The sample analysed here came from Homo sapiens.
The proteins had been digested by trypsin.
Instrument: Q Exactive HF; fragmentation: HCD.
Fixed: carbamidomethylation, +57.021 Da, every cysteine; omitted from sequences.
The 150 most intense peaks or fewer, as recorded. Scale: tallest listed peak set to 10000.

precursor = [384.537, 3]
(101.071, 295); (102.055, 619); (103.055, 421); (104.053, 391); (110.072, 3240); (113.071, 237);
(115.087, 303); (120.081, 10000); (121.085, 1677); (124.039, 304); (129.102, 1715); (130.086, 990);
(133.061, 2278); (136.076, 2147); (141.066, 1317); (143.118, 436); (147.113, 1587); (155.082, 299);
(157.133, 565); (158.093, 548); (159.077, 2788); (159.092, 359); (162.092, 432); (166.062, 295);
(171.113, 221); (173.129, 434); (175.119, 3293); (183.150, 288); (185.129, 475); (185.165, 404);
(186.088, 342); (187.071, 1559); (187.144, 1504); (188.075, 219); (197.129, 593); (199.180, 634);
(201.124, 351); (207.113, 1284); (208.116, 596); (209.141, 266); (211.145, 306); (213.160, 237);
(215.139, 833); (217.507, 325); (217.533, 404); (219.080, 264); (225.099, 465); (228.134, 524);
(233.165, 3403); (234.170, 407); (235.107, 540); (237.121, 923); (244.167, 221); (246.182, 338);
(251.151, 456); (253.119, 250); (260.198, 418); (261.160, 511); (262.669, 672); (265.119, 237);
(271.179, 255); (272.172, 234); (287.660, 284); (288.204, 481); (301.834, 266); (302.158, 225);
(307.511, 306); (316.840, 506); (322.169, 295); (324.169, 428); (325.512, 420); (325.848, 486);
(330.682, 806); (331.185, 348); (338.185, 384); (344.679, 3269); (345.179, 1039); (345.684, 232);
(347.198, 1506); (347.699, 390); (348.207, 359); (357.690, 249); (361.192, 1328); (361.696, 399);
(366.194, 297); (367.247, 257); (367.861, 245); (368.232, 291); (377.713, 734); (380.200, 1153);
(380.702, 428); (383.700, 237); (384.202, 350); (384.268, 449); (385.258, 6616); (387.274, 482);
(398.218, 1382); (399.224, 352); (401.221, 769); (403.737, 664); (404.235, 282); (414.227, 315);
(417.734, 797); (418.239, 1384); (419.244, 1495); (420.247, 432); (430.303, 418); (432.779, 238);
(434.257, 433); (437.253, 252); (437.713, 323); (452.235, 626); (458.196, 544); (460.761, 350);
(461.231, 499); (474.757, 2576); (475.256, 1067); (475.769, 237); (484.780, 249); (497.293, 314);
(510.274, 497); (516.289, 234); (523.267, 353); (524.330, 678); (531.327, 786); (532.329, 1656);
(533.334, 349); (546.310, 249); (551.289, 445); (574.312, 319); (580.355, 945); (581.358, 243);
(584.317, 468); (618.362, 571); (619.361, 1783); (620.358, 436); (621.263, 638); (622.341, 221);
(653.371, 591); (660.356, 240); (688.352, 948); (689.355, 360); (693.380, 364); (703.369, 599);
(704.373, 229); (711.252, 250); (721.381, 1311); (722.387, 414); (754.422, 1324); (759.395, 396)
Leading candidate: FIHVSHLNAN
Confidence: 99%
Alternative assignments: none in contention
Modifications: none
Elemental formula: C52H78N16O14
Monoisotopic mass: 1150.5883 Da
From protein: NADH dehydrogenase [ubiquinone] 1 alpha subcomplex subunit 9, mitochondrial (NDUFA9, Q16795)
Peptide ends: one end was not made by the enzyme
Order not shown by the fragments: F1-I2, V4-S5
Explained peaks: 120.08 immonium F; 233.17 a(2); 110.07 immonium H; 474.76 b(8)^2; 133.06 y(1); 121.09 immonium F M+1; 187.07 y(2)-NH3; 398.22 b(3); 361.19 b(6)^2; 721.38 b(6); 475.26 b(8)^2 M+1; 417.73 b(7)^2; 703.37 b(6)-H2O; 261.16 b(2); 510.27 b(9)^2; 584.32 b(5); 324.17 internal HVS; 722.39 b(6) M+1; 234.17 a(2) M+1; 361.70 b(6)^2 M+1; 338.19 internal SHL; 693.38 a(6); 399.22 b(3) M+1; 186.09 y(2)-H2O; 437.71 y(8)-NH3^2; 437.25 internal IHVS; 704.37 b(6)-H2O M+1; 188.08 y(2)-NH3 M+1